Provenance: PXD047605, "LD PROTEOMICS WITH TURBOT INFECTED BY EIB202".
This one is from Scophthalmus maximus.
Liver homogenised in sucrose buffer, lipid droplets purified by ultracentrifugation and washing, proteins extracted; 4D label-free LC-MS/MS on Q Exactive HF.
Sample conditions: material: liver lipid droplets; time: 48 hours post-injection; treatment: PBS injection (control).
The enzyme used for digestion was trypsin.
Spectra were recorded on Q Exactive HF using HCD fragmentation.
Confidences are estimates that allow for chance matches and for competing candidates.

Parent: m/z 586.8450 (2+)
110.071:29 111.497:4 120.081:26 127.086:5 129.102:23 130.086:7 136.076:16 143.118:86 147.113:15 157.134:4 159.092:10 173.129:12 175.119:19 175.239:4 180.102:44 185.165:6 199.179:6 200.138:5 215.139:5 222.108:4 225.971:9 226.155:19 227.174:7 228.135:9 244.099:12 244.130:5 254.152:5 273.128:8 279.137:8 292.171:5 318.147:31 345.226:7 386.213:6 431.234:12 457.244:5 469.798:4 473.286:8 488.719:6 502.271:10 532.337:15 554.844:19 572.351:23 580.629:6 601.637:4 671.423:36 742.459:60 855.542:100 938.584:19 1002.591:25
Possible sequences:
* (+57.02)-LM(+15.99)LAVVQGIR, 0.85
Modified residues: carbamidomethylation on the N-terminus and oxidation on M2; Chemical formula: C51H93N15O14S; Calculated monoisotopic mass: 1171.6747 Da; Explained intensity: 58%; Bond coverage: 8 of 9; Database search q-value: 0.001; Precursor neutral mass: 1171.675 Da; Residues whose order the peaks leave open: G8-I9
Peak identities:
- 855.542: y8
- 143.118: a1
- 742.459: y7
- 671.423: y6
- 318.147: b2
- 1002.591: y9
- 572.351: y5
- 938.584: y9-CH4SO
- 554.844: parent-CH4SO++
- 175.119: y1
- 431.234: b3
- 502.271: b4
- 228.135: int. VQ
- 473.286: y4
- 345.226: y3
- 254.152: b2-CH4SO
- 200.138: int. VQ-CO